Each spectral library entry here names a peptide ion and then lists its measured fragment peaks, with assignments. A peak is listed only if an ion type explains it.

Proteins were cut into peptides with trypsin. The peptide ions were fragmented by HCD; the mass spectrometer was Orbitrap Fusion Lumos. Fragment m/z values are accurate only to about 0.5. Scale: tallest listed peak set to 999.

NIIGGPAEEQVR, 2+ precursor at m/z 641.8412
(175.15,34) (y1)
(200.19,578) (a2)
(228.21,301) (b2)
(341.24,73) (b3)
(402.31,36) (y3)
(414.89,121) (y7++)
(443.36,58) (y8++)
(528.47,43) (y10++)
(531.33,80) (y4)
(532.37,17) (y4 13C)
(623.41,21) (b7)
(660.41,58) (y5)
(661.41,16) (y5 13C)
(731.50,50) (y6)
(732.43,18) (y6 13C)
(828.49,205) (y7)
(829.49,65) (y7 13C)
(881.50,24) (b9)
(882.48,11) (b9 13C)
(885.54,202) (y8)
(886.50,81) (y8 13C)
(925.48,27) (y9-NH3)
(926.47,11) (y9-NH3 13C)
(942.54,999) (y9)
(943.54,422) (y9 13C)
(1055.61,646) (y10)
(1056.57,313) (y10 13C)
Conf.: 0.99

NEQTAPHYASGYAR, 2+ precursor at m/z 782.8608
(175.18,29) (y1)
(216.20,46) (a2)
(226.19,20) (b2-H2O)
(244.20,80) (b2)
(355.22,25) (b3-NH3)
(372.25,103) (b3)
(373.21,13) (b3 13C)
(455.29,107) (b4-H2O)
(462.95,89) (y8++)
(466.36,29) (y4)
(473.32,76) (b4)
(474.31,14) (b4 13C)
(511.53,183) (y9++)
(526.34,57) (b5-H2O)
(544.33,24) (b5)
(547.03,41) (y10++)
(553.37,63) (y5)
(554.33,13) (y5 13C)
(597.57,33) (y11++)
(624.43,139) (y6)
(625.39,33) (y6 13C)
(661.64,44) (y12++)
(726.13,37) (y13++)
(778.41,24) (b7)
(787.47,185) (y7)
(788.46,59) (y7 13C)
(924.50,97) (y8)
(925.51,38) (y8 13C)
(941.53,22) (b8)
(1004.56,42) (y9-NH3)
(1005.53,17) (y9-NH3 13C)
(1021.61,999) (y9)
(1022.49,486) (y9 13C)
(1092.57,221) (y10)
(1093.58,112) (y10 13C)
(1193.64,209) (y11)
(1194.61,124) (y11 13C)
(1321.68,67) (y12)
(1322.66,40) (y12 13C)
Conf.: 0.99